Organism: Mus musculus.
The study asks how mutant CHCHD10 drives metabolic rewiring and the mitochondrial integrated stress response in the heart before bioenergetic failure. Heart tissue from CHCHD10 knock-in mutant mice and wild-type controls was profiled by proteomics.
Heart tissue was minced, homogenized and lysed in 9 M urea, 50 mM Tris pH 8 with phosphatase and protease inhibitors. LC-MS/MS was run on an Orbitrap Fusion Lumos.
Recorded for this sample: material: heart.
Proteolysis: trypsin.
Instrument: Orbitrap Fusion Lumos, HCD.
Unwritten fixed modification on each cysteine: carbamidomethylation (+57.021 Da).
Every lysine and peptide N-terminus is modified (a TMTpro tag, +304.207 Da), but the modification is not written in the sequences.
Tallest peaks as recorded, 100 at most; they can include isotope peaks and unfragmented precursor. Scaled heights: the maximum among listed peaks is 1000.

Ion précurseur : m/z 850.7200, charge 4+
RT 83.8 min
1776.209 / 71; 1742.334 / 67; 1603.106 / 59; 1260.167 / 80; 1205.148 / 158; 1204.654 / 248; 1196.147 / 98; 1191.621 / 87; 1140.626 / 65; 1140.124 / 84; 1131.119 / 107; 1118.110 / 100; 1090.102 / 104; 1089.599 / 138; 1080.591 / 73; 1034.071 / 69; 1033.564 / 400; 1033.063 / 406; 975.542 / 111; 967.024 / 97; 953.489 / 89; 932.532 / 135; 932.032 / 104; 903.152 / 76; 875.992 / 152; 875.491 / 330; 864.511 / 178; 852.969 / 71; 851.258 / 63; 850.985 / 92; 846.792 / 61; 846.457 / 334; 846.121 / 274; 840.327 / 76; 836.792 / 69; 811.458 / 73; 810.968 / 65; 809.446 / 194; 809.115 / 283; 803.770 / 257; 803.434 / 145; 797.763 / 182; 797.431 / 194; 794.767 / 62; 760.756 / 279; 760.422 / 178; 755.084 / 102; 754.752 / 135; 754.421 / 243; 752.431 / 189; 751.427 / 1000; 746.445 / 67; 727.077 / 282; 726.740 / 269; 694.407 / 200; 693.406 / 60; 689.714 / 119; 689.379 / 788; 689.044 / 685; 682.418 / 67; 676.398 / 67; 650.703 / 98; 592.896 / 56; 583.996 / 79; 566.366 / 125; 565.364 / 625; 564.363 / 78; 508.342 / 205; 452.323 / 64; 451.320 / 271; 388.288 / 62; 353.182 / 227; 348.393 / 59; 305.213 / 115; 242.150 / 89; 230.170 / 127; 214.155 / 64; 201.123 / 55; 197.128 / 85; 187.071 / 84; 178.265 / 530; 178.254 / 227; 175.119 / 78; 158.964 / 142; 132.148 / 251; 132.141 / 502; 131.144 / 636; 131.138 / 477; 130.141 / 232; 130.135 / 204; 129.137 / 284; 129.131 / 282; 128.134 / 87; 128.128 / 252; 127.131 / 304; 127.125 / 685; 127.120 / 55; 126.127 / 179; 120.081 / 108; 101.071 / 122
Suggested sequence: RENKNLQEEISDLTEQLGEGGK
Confidence: 0.99
Alternative assignments: none in contention
Molecular formula: C126[13C]21H246N34[15N]6O50; Monoisotopic mass: 3398.8463 Da; Precursor error: +1.3 ppm; Protein match: Myosin-6 (Myh6, Q02566); Position in protein: 1502-1523; Measured neutral mass: 3398.851 Da
Identified fragments: [(101.071, "imm(Q)"), (126.127, "tag reporter"), (127.120, "tag reporter"), (127.125, "tag reporter"), (127.131, "tag reporter"), (128.128, "tag reporter"), (128.134, "tag reporter"), (129.131, "tag reporter"), (129.137, "tag reporter"), (130.135, "tag reporter"), (130.141, "tag reporter"), (131.138, "tag reporter"), (131.144, "tag reporter"), (132.141, "tag reporter"), (132.148, "tag reporter"), (187.071, "internal-GE"), (201.123, "internal-IS"), (214.155, "internal-LQ-CO"), (242.150, "internal-LQ"), (305.213, "cleaved tag"), (451.320, "y(1)"), (452.323, "y(1) isotope"), (508.342, "y(2)"), (565.364, "y(3)"), (566.366, "y(3) isotope"), (583.996, "b(9)³⁺"), (650.703, "b(11)³⁺"), (676.398, "y(4)-H2O"), (682.418, "b(6)²⁺"), (689.044, "b(12)³⁺"), (689.379, "b(12)³⁺ isotope"), (689.714, "b(12)³⁺ 2nd isotope"), (694.407, "y(4)"), (726.740, "b(13)³⁺"), (727.077, "b(13)³⁺ isotope"), (746.445, "b(7)²⁺"), (751.427, "y(5)"), (752.431, "y(5) isotope"), (760.422, "b(14)³⁺"), (760.756, "b(14)³⁺ isotope"), (803.434, "b(15)³⁺"), (803.770, "b(15)³⁺ isotope"), (810.968, "b(8)²⁺"), (846.121, "b(16)³⁺"), (846.457, "b(16)³⁺ isotope"), (846.792, "b(16)³⁺ 2nd isotope"), (864.511, "y(6)"), (875.491, "b(9)²⁺"), (875.992, "b(9)²⁺ isotope"), (932.032, "b(10)²⁺"), (932.532, "b(10)²⁺ isotope"), (975.542, "b(11)²⁺"), (1033.063, "b(12)²⁺"), (1033.564, "b(12)²⁺ isotope"), (1034.071, "b(12)²⁺ 2nd isotope"), (1080.591, "b(13)-H2O²⁺"), (1089.599, "b(13)²⁺"), (1090.102, "b(13)²⁺ isotope"), (1131.119, "b(14)-H2O²⁺"), (1140.124, "b(14)²⁺"), (1140.626, "b(14)²⁺ isotope"), (1204.654, "b(15)²⁺"), (1205.148, "b(15)²⁺ isotope"), (1260.167, "b(16)-NH3²⁺")]